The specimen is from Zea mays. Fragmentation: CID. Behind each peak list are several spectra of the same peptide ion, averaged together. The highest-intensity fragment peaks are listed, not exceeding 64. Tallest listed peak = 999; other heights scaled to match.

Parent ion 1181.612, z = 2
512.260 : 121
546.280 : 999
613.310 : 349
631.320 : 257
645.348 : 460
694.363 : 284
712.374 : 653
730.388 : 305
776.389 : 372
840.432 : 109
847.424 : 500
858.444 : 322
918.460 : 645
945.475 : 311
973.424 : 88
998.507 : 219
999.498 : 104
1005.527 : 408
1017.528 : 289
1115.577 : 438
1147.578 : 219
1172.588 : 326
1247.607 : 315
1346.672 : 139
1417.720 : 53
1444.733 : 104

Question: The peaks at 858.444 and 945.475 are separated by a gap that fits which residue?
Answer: For a gap of 87.031, the match is serine (S), with residue mass 87.032.

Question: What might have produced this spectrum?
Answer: LSVETTVQSAVTEVAAMVGENVK, 0.99

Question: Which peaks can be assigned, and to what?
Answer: y5 546.280; b7-H2O 712.374; y9 918.460; y8 847.424; y6 645.348; b11 1115.577; y7 776.389; b6-H2O 613.310; precursor-H2O^2 1172.588; b8 858.444; y12 1247.607; b9 945.475; b7 730.388; y10 1017.528; b6 631.320; b10-H2O 998.507; y13 1346.672; b5-H2O 512.260; b8-H2O 840.432; b10-H2O+i 999.498; b14 1444.733; y14 1417.720

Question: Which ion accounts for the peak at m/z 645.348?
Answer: At m/z 645.348 the ion is y6, which denotes the last 6 residues (VGENVK), charge 1+.